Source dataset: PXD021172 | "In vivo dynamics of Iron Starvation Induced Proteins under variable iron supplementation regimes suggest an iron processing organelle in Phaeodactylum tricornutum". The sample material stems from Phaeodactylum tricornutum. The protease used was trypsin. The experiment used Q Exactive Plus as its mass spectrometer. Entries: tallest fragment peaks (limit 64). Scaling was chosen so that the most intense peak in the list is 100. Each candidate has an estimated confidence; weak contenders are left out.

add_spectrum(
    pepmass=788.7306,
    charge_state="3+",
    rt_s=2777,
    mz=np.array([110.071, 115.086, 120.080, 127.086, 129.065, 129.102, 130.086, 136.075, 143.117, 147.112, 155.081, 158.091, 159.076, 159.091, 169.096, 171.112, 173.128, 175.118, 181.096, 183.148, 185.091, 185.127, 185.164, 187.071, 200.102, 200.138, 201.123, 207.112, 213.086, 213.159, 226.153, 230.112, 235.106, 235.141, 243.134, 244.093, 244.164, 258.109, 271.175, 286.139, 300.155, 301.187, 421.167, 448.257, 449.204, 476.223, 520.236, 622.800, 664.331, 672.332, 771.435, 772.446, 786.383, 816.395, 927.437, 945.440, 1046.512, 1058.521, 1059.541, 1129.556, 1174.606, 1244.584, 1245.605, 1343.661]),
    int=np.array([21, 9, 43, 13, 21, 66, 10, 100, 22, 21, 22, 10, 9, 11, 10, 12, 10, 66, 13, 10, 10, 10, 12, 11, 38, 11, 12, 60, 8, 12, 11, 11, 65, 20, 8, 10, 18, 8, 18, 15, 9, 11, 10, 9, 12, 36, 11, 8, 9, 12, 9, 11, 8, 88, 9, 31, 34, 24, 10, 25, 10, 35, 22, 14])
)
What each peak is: 147.112: y1 | 244.164: y2 | 301.187: y3 | 448.257: y4 | 664.331: y6 | 1046.512: y10 | 1174.606: y11 | 129.065: b2 | 200.102: b3 | 129.102: y1-H2O | 130.086: y1-NH3 | 226.153: y2-H2O | 271.175: int(AAK) | 286.139: int(DAV) | 120.080: imm. F | 136.075: imm. Y
Best hit: AGAVTQDEYLAAKPDAVSEFGPK
Assignment confidence: 0.90
Other candidates: none
Mass error: +2.3 ppm
Cleavages seen: 9 of 22
From protein: DUF2470 domain-containing protein (PTTT1_LOCUS13247, A0A8J9X1S9)
Species: Phaeodactylum tricornutum